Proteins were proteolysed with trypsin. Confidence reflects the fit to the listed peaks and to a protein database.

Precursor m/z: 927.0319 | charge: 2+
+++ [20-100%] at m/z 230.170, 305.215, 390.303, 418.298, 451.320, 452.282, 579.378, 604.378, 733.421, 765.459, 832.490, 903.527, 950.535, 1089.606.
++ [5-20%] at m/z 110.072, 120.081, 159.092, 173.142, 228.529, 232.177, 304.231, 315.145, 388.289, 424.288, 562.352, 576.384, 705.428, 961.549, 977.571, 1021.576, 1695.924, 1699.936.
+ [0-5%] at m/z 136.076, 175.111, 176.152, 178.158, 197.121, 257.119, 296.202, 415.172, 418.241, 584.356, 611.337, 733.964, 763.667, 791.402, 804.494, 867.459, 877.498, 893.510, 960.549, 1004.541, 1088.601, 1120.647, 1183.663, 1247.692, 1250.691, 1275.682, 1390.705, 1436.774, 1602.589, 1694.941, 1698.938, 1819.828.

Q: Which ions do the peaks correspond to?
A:
451.32 → y1
579.38 → y2
765.46 → y3
893.51 → y4
950.54 → y5
1021.58 → y6
1120.65 → y7
418.30 → b1
604.38 → b2
733.42 → b3
832.49 → b4
903.53 → b5
960.55 → b6
1088.60 → b7
562.35 → y2-17
1004.54 → y6-17
390.30 → a1
576.38 → a2
705.43 → a3
804.49 → a4
315.15 → int QW
159.09 → immonium W
305.22 → tag ion

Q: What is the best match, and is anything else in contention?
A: (+304.21)-LWEVAGQWQK(+304.21) (very high, 99%)

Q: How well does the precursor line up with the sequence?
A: 0.0 ppm, based on a calculated m/z of 927.0319.

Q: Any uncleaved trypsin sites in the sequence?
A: Missed cleavages: none.

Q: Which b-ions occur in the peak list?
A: b1, b2, b3, b4, b5, b6 and b7.

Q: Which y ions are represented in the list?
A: y1, y2, y3, y4, y5, y6 and y7.